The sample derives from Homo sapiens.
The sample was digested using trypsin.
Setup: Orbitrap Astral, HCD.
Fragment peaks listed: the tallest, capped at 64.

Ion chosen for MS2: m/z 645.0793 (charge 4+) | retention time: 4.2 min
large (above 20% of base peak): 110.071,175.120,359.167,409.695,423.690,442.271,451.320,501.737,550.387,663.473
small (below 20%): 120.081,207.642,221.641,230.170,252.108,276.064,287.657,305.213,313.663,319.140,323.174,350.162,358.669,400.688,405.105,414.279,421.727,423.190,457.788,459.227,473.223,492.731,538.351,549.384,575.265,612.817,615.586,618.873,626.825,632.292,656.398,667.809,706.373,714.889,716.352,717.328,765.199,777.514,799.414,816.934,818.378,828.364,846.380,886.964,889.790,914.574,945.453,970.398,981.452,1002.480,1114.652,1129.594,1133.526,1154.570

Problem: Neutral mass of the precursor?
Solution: Mass (neutral) 2576.288 Da, computed as (m/z − 1.00728) × 4.

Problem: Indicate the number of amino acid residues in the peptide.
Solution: 17 residues in total.

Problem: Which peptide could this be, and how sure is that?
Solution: [TMTpro]-HC[Carbamidomethyl]DEVGFNAEEAHNIVK[TMTpro]
Match confidence: 99%

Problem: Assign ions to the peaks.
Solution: H immonium = 110.07, F immonium = 120.08, b1²⁺ = 221.64, int(HN) = 252.11, int(C[Carbamidomethyl]D) = 276.06, tag ion = 305.21, int(GFN) = 319.14, b3-H2O²⁺ = 350.16, b3²⁺ = 359.17, int(C[Carbamidomethyl]DE) = 405.11, a1 = 414.28, b4²⁺ = 423.69, b1 = 442.27, y1 = 451.32, y5²⁺ = 457.79, b5²⁺ = 473.22, b6-H2O²⁺ = 492.73, b6²⁺ = 501.74, y2 = 550.39, b7²⁺ = 575.27, b8²⁺ = 632.29, y3 = 663.47, b9²⁺ = 667.81, y10-NH3²⁺ = 706.37, y10²⁺ = 714.89, b3 = 717.33, y4 = 777.51, y12²⁺ = 816.93, a4 = 818.38, b4-H2O = 828.36, b4 = 846.38, y5 = 914.57, b5 = 945.45, y7 = 1114.65